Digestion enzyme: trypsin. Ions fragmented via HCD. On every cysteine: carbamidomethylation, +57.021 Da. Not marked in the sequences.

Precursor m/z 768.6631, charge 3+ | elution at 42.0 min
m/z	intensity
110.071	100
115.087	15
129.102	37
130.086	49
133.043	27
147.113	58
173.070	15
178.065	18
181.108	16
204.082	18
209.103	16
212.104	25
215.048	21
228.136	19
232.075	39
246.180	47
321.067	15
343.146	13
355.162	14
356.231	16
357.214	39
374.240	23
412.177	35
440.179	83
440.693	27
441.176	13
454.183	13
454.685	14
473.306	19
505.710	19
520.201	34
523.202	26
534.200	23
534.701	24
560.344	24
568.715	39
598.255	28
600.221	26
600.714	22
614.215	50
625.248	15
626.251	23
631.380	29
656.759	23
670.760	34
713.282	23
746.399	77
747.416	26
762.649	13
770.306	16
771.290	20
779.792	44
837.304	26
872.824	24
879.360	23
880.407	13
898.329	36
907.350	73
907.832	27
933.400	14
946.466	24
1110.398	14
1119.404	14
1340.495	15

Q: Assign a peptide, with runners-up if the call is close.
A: ACAHWSGHCCLW[+31.9898]DASVQVK [very likely]

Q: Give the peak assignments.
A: y1 +K (147.11), y2 +V (246.18), y3 +Q (374.24), y4 +V (473.31), y5 +S (560.34), y6 +A (631.38), y7 +D (746.40), b2 +AC (232.08), b4 +AH (440.18), b5 +W (626.25), b6 +S (713.28), b7 +G (770.31), b8 +H (907.35), b8²⁺ (454.18), b9²⁺ +C (534.20), b10²⁺ +C (614.22), b11 +L (1340.50), b11²⁺ (670.76), b12²⁺ +W[+31.9898] (779.79), b13²⁺ +D (837.30), b14²⁺ +A (872.82), y1-H2O (129.10), y1-NH3 (130.09), y3-H2O (356.23), y3-NH3 (357.21), y8-H2O (946.47), a2 (204.08), a4 (412.18), a5 (598.26), p-H2O³⁺ (762.65), internal-AH-CO (181.11), internal-AH (209.10), internal-VQ (228.14), internal-CC (321.07), H immonium (110.07), C(cam) immonium (133.04), b8²⁺ iso1 (454.69), b9²⁺ iso1 (534.70)

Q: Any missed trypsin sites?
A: Count: 0.

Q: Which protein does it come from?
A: Uromodulin (UMOD, P07911), residues 247 to 265.

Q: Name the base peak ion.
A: The ion observed at m/z 110.071 is H immonium. It represents the immonium ion of histidine.